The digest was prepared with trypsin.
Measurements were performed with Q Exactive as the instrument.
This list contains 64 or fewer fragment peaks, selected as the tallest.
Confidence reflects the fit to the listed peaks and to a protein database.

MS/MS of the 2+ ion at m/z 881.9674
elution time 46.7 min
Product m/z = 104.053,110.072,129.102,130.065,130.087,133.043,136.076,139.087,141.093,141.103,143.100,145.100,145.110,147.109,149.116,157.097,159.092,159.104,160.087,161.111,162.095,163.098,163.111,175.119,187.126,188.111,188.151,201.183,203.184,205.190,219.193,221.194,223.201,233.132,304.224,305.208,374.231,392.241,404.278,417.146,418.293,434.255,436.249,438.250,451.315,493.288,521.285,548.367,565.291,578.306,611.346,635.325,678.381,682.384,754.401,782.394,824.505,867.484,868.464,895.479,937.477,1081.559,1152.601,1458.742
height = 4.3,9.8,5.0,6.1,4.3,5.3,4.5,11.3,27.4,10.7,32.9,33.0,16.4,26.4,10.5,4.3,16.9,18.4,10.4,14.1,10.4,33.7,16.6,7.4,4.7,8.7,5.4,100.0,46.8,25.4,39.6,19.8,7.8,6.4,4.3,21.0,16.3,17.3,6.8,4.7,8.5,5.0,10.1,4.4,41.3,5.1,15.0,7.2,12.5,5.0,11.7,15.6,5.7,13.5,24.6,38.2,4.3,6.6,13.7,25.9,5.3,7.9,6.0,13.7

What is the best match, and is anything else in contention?
[iTRAQ8plex]-SEGGFIWAC[Carbamidomethyl]K[iTRAQ8plex]
How sure: very high, 99%

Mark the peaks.
133.043,imm C(cam)
159.092,imm W
392.241,b1
451.315,y1
493.288,a2
521.285,b2
578.306,b3
611.346,y2
635.325,b4
682.384,y3
754.401,a5
782.394,b5
867.484,a6
868.464,y4
895.479,b6
1081.559,b7
1152.601,b8

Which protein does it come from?
Isocitrate dehydrogenase [NADP] cytoplasmic (IDH1, O75874), residues 261 to 270.